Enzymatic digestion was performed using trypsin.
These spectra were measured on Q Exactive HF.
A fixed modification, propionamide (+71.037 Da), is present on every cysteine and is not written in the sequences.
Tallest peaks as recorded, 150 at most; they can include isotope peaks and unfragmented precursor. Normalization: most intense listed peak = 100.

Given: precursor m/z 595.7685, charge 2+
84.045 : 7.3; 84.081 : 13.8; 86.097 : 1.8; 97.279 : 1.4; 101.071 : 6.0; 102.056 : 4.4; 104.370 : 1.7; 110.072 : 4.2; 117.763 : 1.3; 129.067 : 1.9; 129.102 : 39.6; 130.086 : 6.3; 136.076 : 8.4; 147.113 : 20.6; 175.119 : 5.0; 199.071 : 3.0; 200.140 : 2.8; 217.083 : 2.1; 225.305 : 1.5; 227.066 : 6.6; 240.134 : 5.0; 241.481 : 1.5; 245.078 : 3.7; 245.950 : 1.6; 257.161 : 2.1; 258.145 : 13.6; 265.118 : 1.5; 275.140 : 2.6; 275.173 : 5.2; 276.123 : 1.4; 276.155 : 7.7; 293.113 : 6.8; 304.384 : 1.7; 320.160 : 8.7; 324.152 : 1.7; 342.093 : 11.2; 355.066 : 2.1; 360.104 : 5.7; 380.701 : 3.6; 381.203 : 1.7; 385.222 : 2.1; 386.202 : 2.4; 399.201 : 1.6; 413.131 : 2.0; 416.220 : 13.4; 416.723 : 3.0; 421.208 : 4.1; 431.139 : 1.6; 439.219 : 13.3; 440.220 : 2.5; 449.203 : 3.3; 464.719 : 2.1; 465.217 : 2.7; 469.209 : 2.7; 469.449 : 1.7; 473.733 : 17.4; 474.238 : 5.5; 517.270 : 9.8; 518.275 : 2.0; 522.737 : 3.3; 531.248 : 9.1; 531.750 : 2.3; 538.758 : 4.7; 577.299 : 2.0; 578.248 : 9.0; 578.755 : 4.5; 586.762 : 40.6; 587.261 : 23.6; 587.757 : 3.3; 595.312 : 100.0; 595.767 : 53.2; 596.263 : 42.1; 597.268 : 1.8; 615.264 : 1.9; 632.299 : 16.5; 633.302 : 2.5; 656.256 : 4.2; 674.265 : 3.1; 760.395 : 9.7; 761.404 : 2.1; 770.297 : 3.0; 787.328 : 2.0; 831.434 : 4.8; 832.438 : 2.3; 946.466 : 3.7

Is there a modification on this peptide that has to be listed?
The answer is no.

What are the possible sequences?
EDDAKDNQQK 0.99

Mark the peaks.
mz,ion
147.113,y1
275.173,y2
517.270,y4
632.299,y5
760.395,y6
380.701,y6++
831.434,y7
416.220,y7++
946.466,y8
473.733,y8++
531.248,y9++
245.078,b2
360.104,b3
431.139,b4
674.265,b6
129.102,y1-H2O
130.086,y1-NH3
257.161,y2-H2O
258.145,y2-NH3
385.222,y3-H2O
386.202,y3-NH3
615.264,y5-NH3
465.217,y8-NH3++
522.737,y9-NH3++
227.066,b2-H2O
342.093,b3-H2O
413.131,b4-H2O
656.256,b6-H2O
770.297,b7-H2O
102.056,a1
217.083,a2
586.762,p-H2O++
595.767,p++
200.140,int(AK)
84.045,immonium E-H2O
84.081,immonium K-NH3
101.071,immonium Q
381.203,y6++ isotope
416.723,y7++ isotope
474.238,y8++ isotope
518.275,y4 isotope
531.750,y9++ isotope
587.261,p-H2O++ isotope
633.302,y5 isotope
761.404,y6 isotope
832.438,y7 isotope